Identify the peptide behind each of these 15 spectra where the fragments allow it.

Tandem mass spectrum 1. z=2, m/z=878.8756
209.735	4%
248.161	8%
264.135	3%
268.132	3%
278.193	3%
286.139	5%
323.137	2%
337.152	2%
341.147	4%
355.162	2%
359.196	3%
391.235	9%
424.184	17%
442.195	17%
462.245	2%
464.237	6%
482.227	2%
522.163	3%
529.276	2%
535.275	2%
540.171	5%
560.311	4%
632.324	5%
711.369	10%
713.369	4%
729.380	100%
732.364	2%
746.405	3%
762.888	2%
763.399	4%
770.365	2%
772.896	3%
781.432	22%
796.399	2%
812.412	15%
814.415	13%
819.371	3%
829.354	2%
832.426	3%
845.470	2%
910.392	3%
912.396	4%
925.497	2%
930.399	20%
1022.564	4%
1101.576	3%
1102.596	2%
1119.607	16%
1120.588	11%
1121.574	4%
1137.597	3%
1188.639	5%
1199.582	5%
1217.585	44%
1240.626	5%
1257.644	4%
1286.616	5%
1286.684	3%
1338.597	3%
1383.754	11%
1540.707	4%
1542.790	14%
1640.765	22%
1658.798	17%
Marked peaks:
248.161 → y2 +TK
464.237 → y4 +SE
535.275 → y5 +A
632.324 → y6 +P
729.380 → y7 +P
910.392 → y8 +T(ph)
1217.585 → y11 +PPI
286.139 → b3 +TPS
540.171 → b5 +SS(ph)
359.196 → y3-H2O
711.369 → y7-H2O
812.412 → y8-H3PO4
925.497 → y9-H3PO4
1022.564 → y10-H3PO4
1119.607 → y11-H3PO4
1199.582 → y11-H2O
560.311 → y11-H3PO4^2
1286.616 → y12-H3PO4
268.132 → b3-H2O
355.162 → b4-H2O
442.195 → b5-H3PO4
522.163 → b5-H2O
829.354 → b8-H2O
930.399 → b9-H3PO4
482.227 → int. PPASE
Peptide candidates:
- TPSSS(ph)PPIT(ph)PPASETK (prob. 0.60)
- T(ph)PSSSPPIT(ph)PPASETK (prob. 0.20)
- TPS(ph)SSPPIT(ph)PPASETK (prob. 0.10)
- TPSS(ph)SPPIT(ph)PPASETK (prob. 0.10)
Localization is not certain.

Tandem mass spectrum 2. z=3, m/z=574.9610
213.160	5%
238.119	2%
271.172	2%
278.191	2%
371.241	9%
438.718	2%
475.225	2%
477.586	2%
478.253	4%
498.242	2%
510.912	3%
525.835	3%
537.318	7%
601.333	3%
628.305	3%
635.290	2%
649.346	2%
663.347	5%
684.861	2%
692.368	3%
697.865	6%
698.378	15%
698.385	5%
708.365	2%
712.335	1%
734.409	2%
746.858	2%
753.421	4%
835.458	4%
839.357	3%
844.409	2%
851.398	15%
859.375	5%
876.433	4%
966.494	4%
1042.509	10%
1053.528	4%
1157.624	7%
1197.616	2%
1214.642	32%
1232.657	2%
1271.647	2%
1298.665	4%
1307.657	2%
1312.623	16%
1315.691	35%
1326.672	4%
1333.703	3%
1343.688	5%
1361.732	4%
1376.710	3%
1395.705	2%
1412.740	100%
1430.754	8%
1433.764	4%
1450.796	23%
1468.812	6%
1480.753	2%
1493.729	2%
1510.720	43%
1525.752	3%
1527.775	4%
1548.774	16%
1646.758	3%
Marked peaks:
371.241 → y3 +PVR
635.290 → y5 +PS(ph)
628.305 → y10^2
1312.623 → y11 +G
1510.720 → y13 +PT
213.160 → b2 +LV
1548.774 → b14
537.318 → y5-H3PO4
1157.624 → y10-H3PO4
1214.642 → y11-H3PO4
1315.691 → y12-H3PO4
1412.740 → y13-H3PO4
746.858 → y13-H2O^2
1450.796 → b14-H3PO4
Peptide candidates:
- LVPTGPTHREPS(ph)PVR (prob. 0.99)
PTMs: phosphorylation on S12; Mass error: -0.1 ppm; Bonds covered: 6 of 14

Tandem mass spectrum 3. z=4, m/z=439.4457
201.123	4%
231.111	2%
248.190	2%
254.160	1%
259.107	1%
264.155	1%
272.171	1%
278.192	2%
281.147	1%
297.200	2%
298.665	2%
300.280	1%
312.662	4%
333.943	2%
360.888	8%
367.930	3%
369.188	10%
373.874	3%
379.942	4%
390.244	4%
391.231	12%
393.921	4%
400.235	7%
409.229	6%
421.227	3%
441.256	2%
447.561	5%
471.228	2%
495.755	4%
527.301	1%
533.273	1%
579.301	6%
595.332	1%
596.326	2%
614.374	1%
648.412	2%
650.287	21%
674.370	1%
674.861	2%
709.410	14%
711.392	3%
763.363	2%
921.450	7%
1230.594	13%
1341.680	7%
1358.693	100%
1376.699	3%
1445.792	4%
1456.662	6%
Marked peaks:
390.244 → y3 +SRK
527.301 → y4 +H
264.155 → y4^2
201.123 → b2 +SI
596.326 → y5-H3PO4
298.665 → y5-H3PO4^2
709.410 → y6-H3PO4
1456.662 → y12-H3PO4
Peptide candidates:
- SIPRDPS(ph)DLS(ph)HSRK (prob. 0.60)
- S(ph)IPRDPSDLS(ph)HSRK (prob. 0.25)
Localization is not certain.

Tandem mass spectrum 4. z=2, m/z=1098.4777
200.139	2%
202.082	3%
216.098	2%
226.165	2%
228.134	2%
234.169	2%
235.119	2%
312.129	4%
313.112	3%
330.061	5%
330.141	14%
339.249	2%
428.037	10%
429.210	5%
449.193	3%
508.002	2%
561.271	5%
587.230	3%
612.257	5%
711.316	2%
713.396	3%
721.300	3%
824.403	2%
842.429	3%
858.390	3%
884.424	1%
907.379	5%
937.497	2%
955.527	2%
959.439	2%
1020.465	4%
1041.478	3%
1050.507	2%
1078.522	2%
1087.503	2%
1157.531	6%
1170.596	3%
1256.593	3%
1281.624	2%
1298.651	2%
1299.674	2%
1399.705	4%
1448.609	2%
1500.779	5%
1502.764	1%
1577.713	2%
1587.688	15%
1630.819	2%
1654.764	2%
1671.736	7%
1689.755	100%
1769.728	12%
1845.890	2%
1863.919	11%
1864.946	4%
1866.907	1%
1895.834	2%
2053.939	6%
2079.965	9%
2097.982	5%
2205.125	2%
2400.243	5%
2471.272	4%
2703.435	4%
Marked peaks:
561.271 → y5
721.300 → y6 +C(cam)
907.379 → y7 +W
1020.465 → y8 +I
1157.531 → y9 +H
1256.593 → y10 +V
1654.764 → y14-H3PO4
1078.522 → b11-H3PO4
Peptide candidates:
- AIGSDTS(ph)DIVHIWC(cam)PEGMK (prob. 0.30)
- AIGSDT(ph)SDIVHIWC(cam)PEGMK (prob. 0.30)
- AIGS(ph)DTSDIVHIWC(cam)PEGMK (prob. 0.25)
Localization is not certain.

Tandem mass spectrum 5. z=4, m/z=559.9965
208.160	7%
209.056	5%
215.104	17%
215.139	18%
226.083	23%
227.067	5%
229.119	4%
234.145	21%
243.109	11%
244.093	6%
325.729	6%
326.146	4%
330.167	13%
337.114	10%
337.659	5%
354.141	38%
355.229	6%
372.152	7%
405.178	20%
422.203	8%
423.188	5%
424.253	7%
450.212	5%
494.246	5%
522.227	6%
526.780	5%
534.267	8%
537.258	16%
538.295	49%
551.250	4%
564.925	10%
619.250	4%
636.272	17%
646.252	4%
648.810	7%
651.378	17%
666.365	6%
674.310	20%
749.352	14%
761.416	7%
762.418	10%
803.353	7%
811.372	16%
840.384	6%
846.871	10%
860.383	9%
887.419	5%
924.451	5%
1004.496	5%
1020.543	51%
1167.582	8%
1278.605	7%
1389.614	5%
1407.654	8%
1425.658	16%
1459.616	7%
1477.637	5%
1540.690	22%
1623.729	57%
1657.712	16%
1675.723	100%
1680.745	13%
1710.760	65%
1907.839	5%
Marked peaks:
234.145 → y2 +SK
450.212 → y4 +SE
537.258 → y5 +S
674.310 → y6 +H
337.659 → y6^2
811.372 → y7 +H
924.451 → y8 +I
526.780 → y9^2 +K
1167.582 → y10 +D
648.810 → y11^2 +E
1425.658 → y12 +E
1540.690 → y13 +D
215.139 → b2 +TL
330.167 → b3 +D
1278.605 → y11-H2O
1407.654 → y12-H2O
1623.729 → y14-H2O
1710.760 → y15-H3PO4
Peptide candidates:
- TLDVS(ph)TDEEDKIHHSSESK (prob. 0.70)
- TLDVST(ph)DEEDKIHHSSESK (prob. 0.30)
Localization is not certain.

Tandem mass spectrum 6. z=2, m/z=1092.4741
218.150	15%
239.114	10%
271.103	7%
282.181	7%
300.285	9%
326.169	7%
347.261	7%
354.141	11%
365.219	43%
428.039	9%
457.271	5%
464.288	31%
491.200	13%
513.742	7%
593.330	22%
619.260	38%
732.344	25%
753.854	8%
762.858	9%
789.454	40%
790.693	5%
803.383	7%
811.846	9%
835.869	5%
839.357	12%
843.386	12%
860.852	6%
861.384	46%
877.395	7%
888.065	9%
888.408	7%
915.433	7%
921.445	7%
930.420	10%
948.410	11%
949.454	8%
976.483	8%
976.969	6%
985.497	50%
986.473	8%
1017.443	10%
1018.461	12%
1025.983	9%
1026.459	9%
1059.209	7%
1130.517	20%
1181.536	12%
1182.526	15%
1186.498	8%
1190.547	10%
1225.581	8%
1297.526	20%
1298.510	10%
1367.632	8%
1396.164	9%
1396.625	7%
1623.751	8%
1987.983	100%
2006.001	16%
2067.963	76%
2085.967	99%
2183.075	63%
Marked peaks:
218.150 → y2 +AK
365.219 → y3 +F
464.288 → y4 +V
593.330 → y5 +E
789.454 → y7 +PV
239.114 → b2 +TH
354.141 → b3 +D
491.200 → b4 +H
619.260 → b5 +Q
732.344 → b6 +L
861.384 → b7 +E
948.410 → b8 +S
1225.581 → y11-H3PO4
1017.443 → b9-H3PO4
1130.517 → b10-H3PO4
1297.526 → b11-H3PO4
811.846 → b14-H3PO4^2
326.169 → int. PVE
Peptide candidates:
- THDHQLESS(ph)LS(ph)PVEVFAK (prob. 0.80)
- THDHQLES(ph)SLS(ph)PVEVFAK (prob. 0.20)
Localization is not certain.

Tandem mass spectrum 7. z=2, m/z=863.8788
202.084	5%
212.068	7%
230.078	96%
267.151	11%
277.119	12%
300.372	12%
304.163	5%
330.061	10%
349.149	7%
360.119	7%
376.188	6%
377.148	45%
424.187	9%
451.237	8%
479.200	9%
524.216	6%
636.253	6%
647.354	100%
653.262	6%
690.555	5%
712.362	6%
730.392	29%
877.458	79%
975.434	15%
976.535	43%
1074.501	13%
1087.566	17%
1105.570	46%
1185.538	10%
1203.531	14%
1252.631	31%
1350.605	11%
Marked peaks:
304.163 → y2 +ER
451.237 → y3 +F
647.354 → y5 +PV
975.434 → y7 +FT(ph)
1074.501 → y8 +V
1203.531 → y9 +E
1350.605 → y10 +F
230.078 → b2 +DN
377.148 → b3 +F
524.216 → b4 +F
653.262 → b5 +E
730.392 → y6-H3PO4
877.458 → y7-H3PO4
976.535 → y8-H3PO4
1105.570 → y9-H3PO4
1185.538 → y9-H2O
1252.631 → y10-H3PO4
212.068 → b2-H2O
360.119 → b3-NH3
202.084 → a2
349.149 → a3
277.119 → int. FE
376.188 → int. FEV
424.187 → int. FFE
Peptide candidates:
- DNFFEVFT(ph)PVFER (prob. 0.99)
PTMs: phosphorylation on T8; Mass error: -0.5 ppm; Bonds covered: 8 of 12

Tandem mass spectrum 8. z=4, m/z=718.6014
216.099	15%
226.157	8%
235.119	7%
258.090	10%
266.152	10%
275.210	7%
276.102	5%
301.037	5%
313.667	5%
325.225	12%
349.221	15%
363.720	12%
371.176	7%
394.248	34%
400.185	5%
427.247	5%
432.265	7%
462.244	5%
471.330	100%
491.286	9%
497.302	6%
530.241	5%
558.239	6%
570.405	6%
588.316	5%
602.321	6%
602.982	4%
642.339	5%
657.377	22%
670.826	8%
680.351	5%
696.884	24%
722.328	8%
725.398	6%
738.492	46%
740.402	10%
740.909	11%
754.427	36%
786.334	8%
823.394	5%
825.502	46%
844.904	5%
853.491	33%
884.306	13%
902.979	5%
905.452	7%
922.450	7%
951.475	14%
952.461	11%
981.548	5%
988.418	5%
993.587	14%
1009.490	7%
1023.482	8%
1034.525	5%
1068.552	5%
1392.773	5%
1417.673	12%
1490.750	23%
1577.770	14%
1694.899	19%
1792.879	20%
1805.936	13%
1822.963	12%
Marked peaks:
275.210 → y2 +KK
471.330 → y4 +PV
570.405 → y5 +V
738.492 → y7 +PA
1490.750 → y13
1577.770 → y14 +S
1792.879 → y16 +SQ
226.157 → b2 +KP
394.248 → b4 +PA
951.475 → b9
993.587 → y9-H3PO4
497.302 → y9-H3PO4^2
1392.773 → y13-H3PO4
696.884 → y13-H3PO4^2
740.402 → y14-H3PO4^2
844.904 → y15-NH3^2
1694.899 → y16-H3PO4
1822.963 → y17-H3PO4
952.461 → y17-NH3^2
657.377 → b7-H3PO4
754.427 → b8-H3PO4
853.491 → b9-H3PO4
491.286 → b10-H3PO4^2
642.339 → b13-H3PO4^2
216.099 → int. QS
266.152 → int. PPA
325.225 → int. PVK
400.185 → int. SQSP
558.239 → int. PPS(ph)PV
740.909 → y14-H3PO4^2 M+1
Peptide candidates:
- KPPAPPS(ph)PVQSQSPSTNWS(ph)PAVPVKK (prob. 0.98)
PTMs: phosphorylation on S7 and phosphorylation on S19; Mass error: -0.1 ppm; Bonds covered: 10 of 25

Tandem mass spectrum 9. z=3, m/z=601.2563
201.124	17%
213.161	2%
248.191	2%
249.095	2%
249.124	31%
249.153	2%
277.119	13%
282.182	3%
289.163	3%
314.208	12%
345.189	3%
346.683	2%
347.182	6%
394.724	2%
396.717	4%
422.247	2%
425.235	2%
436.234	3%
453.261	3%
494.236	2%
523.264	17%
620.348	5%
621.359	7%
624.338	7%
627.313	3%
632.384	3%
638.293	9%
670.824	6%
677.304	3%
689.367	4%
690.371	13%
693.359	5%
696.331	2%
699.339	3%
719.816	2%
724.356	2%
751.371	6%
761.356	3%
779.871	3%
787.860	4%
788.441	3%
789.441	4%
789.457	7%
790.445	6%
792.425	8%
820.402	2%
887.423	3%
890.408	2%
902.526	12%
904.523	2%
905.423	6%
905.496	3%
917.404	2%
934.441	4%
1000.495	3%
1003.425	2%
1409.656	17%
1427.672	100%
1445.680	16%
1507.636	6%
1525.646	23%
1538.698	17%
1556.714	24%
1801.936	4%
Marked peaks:
289.163 → y3 +GGR
436.234 → y4 +F
523.264 → y5 +S
638.293 → y6 +D
751.371 → y7 +L
719.816 → y12^2
1525.646 → y13 +S
277.119 → b2 +FE
820.402 → y8-H3PO4
934.441 → y9-H3PO4
627.313 → y11-H3PO4^2
670.824 → y12-H3PO4^2
1427.672 → y13-H3PO4
1507.636 → y13-H2O
1556.714 → y14-H3PO4
249.124 → a2
494.236 → int. SSYR
Peptide candidates:
- FESSYRNS(ph)LDSFGGR (prob. 0.95)
PTMs: phosphorylation on S8; Mass error: +0.1 ppm; Bonds covered: 7 of 14

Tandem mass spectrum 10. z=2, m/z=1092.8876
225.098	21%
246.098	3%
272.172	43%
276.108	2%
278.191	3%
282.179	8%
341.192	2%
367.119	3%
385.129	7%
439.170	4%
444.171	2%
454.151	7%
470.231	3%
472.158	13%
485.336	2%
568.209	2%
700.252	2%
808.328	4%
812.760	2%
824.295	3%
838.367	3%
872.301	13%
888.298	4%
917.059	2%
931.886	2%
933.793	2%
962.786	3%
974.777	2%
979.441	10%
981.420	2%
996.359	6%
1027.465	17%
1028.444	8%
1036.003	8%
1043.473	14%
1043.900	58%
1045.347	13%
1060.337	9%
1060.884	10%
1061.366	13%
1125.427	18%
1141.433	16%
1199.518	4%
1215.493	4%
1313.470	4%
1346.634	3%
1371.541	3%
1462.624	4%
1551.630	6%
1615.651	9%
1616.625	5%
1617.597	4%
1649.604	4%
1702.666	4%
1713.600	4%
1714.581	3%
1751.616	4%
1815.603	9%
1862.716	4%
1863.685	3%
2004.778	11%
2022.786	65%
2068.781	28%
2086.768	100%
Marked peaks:
272.172 → y2 +PR
439.170 → y3 +S(ph)
568.209 → y4 +E
1125.427 → y9
1713.600 → y15
225.098 → b2 +HS
385.129 → b3 +C(cam)
472.158 → b4 +S
888.298 → b8
1060.337 → b10 +GD
341.192 → y3-H3PO4
470.231 → y4-H3PO4
1371.541 → y13-H3PO4
1615.651 → y15-H3PO4
1649.604 → y15-CH4SO
808.328 → y15-H3PO4^2
1702.666 → y16-H3PO4
1862.716 → y17-H3PO4
367.119 → b3-H2O
454.151 → b4-H2O
824.295 → b8-CH4SO
1043.900 → precursor-H3PO4^2
1060.884 → precursor-CH4SO^2
Peptide candidates:
- HSC(cam)SPM(ox)GDGDPEAMEES(ph)PR (prob. 0.80)
- HSC(cam)SPMGDGDPEAM(ox)EES(ph)PR (prob. 0.20)
Localization is not certain.

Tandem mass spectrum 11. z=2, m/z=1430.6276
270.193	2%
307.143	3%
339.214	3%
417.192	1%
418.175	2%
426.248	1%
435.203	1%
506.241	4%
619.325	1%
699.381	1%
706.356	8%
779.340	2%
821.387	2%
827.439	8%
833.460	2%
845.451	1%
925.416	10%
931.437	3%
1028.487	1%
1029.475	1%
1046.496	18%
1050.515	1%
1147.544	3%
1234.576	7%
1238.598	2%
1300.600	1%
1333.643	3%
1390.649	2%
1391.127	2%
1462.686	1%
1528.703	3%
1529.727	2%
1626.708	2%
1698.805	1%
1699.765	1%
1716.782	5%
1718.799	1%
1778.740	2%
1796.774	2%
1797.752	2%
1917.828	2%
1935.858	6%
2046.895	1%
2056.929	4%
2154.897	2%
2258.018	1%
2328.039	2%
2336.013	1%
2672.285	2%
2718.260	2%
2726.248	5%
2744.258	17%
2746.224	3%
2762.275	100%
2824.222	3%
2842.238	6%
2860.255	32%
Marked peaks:
307.143 → y2 +C(cam)K
435.203 → y3 +Q
506.241 → y4 +A
619.325 → y5 +L
706.356 → y6 +S
821.387 → y7 +D
1046.496 → y9 +PQ
1147.544 → y10 +T
1234.576 → y11 +S
1333.643 → y12 +V
1462.686 → y13 +E
1935.858 → y17
270.193 → b2 +RI
925.416 → b8
2154.897 → b19
417.192 → y3-H2O
418.175 → y3-NH3
931.437 → y8-H2O
1028.487 → y9-H2O
1029.475 → y9-NH3
1917.828 → y17-H2O
2046.895 → y18-NH3
339.214 → b3-H3PO4
426.248 → b4-H3PO4
699.381 → b7-H3PO4
779.340 → b7-H2O
827.439 → b8-H3PO4
1300.600 → b12-H3PO4
1528.703 → b14-H3PO4
1716.782 → b16-H3PO4
1797.752 → b16-NH3
2056.929 → b19-H3PO4
2860.255 → precursor
Peptide candidates:
- RIS(ph)SSSVQPC(cam)SEEVSTPQDSLAQC(cam)K (prob. 0.45)
- RISS(ph)SSVQPC(cam)SEEVSTPQDSLAQC(cam)K (prob. 0.30)
- RISSS(ph)SVQPC(cam)SEEVSTPQDSLAQC(cam)K (prob. 0.15)
- RISSSS(ph)VQPC(cam)SEEVSTPQDSLAQC(cam)K (prob. 0.05)
Localization is not certain.

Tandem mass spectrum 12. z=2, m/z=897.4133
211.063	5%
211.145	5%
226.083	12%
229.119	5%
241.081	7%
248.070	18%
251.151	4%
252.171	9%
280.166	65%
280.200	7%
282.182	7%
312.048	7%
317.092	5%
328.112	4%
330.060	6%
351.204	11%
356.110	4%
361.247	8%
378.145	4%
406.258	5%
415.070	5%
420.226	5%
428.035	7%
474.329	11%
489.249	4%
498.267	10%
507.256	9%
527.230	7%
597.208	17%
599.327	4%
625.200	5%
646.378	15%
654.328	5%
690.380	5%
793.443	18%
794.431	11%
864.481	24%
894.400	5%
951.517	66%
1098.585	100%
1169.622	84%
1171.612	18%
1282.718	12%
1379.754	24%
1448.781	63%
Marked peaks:
361.247 → y3 +TIK
474.329 → y4 +L
646.378 → y6 +GD
793.443 → y7 +F
864.481 → y8 +A
951.517 → y9 +S
1098.585 → y10 +F
1169.622 → y11 +A
1282.718 → y12 +L
1379.754 → y13 +P
690.380 → y13^2
248.070 → b2 +SC(cam)
415.070 → b3 +S(ph)
625.200 → b5 +PL
1448.781 → y14-H3PO4
317.092 → b3-H3PO4
527.230 → b5-H3PO4
597.208 → a5
211.145 → int. PL
229.119 → int. DL
282.182 → int. PLA
378.145 → int. S(ph)PL
Peptide candidates:
- SC(cam)S(ph)PLAFSAFGDLTIK (prob. 0.98)
PTMs: carbamidomethylation on C2 and phosphorylation on S3; Mass error: +0.8 ppm; Bonds covered: 11 of 15

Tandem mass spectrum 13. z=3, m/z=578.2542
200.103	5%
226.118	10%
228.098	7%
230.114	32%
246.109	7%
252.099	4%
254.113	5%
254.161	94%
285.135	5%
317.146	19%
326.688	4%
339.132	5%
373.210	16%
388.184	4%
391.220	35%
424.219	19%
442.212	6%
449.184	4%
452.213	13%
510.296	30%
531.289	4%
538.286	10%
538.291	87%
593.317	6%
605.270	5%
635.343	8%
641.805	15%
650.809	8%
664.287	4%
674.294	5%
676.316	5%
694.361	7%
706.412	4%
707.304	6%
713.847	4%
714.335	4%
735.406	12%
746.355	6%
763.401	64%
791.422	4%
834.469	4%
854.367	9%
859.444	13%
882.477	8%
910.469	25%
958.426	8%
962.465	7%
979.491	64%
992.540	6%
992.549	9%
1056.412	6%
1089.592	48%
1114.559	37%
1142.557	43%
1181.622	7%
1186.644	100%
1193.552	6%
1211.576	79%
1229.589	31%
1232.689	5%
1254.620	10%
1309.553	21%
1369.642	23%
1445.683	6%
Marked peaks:
254.161 → b2 +RP
391.220 → b3 +H
538.286 → b4 +F
635.343 → b5 +P
763.401 → b6 +Q
910.469 → b7 +F
664.287 → b10^2 +S(ph)YS
230.114 → y3-H2O
317.146 → y4-H2O
388.184 → y5-H2O
373.210 → b3-H2O
979.491 → b8-H3PO4
1142.557 → b9-H3PO4
1229.589 → b10-H3PO4
1309.553 → b10-H2O
650.809 → b11-H3PO4^2
510.296 → a4
735.406 → a6
882.477 → a7
226.118 → int. PQ
228.098 → int. SAS-H2O
246.109 → int. SAS
285.135 → int. HF
Peptide candidates:
- RPHFPQFS(ph)YSASGTA (prob. 0.85)
- RPHFPQFSYS(ph)ASGTA (prob. 0.10)
Localization is not certain.
PTMs: phosphorylation on S8; Mass error: +0.1 ppm; Bonds covered: 7 of 14

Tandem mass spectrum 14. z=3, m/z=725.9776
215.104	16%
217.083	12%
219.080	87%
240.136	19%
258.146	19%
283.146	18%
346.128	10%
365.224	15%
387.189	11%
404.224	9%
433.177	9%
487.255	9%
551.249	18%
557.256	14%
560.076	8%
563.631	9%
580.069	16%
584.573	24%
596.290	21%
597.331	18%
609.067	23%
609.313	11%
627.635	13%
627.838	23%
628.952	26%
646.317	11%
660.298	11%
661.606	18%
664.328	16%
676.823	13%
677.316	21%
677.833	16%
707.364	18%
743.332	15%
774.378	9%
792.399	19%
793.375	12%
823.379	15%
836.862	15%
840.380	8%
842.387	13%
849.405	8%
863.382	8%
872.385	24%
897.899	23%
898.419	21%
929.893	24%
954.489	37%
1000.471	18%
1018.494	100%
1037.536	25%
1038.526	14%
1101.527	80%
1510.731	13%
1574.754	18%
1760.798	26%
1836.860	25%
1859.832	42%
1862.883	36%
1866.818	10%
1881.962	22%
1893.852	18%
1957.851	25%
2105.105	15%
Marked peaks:
551.249 → y4
664.328 → y5 +I
792.399 → y6 +Q
1018.494 → y8 +PE
836.862 → y13^2
872.385 → y14^2 +A
929.893 → y15^2 +D
1957.851 → y16 +V
219.080 → b2 +SM
433.177 → b4 +VD
258.146 → y2-H2O
387.189 → y3-NH3
487.255 → y4-CH4SO
646.317 → y5-H2O
774.378 → y6-H2O
954.489 → y8-CH4SO
1000.471 → y8-H2O
1101.527 → y9-H3PO4
1574.754 → y13-H3PO4
823.379 → y14-H3PO4^2
840.380 → y14-CH4SO^2
863.382 → y14-H2O^2
1760.798 → y15-H3PO4
897.899 → y15-CH4SO^2
1893.852 → y16-CH4SO
215.104 → int. VD
217.083 → int. SE
346.128 → int. SEE
Peptide candidates:
- SMVDASEEKT(ph)PEQIM(ox)QEK (prob. 0.95)
PTMs: phosphorylation on T10 and oxidation on M15; Mass error: -0.1 ppm; Bonds covered: 8 of 17

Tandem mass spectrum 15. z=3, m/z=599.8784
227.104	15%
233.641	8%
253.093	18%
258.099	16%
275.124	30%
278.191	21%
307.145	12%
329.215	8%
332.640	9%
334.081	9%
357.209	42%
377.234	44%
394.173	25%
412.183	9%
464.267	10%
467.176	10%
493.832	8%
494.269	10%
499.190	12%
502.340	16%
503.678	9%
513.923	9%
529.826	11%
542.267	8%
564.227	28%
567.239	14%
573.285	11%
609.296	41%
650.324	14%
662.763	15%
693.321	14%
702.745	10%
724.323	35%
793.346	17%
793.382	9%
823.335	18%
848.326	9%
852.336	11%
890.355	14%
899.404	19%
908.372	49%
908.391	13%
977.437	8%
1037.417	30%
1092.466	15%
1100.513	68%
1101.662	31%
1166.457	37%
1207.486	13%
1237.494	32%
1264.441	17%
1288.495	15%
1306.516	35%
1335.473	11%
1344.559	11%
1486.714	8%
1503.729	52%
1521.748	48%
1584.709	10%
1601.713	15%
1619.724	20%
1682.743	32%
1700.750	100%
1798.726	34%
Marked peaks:
307.145 → y2 +C(cam)K
467.176 → y3 +C(cam)
564.227 → y4 +P
852.336 → y7 +SNS
275.124 → b2 +HH
412.183 → b3 +H
332.640 → b5^2 +HD
394.173 → b3-H2O
848.326 → b7-H3PO4
Peptide candidates:
- HHHHDS(ph)DSNSPC(cam)C(cam)K (prob. 0.60)
- HHHHDSDSNS(ph)PC(cam)C(cam)K (prob. 0.20)
- HHHHDSDS(ph)NSPC(cam)C(cam)K (prob. 0.05)
Localization is not certain.

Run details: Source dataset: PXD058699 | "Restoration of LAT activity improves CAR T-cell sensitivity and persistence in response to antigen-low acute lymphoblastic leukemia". The sample was obtained from Homo sapiens. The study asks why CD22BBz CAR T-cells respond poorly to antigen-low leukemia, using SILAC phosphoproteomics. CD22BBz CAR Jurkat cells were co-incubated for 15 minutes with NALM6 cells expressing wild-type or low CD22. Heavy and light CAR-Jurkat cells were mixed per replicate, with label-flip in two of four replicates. The proteins had been digested by trypsin. What were the spectra measured on? Q Exactive HF-X. Where isotope peaks gave a fragment's charge, it was converted to its singly charged m/z.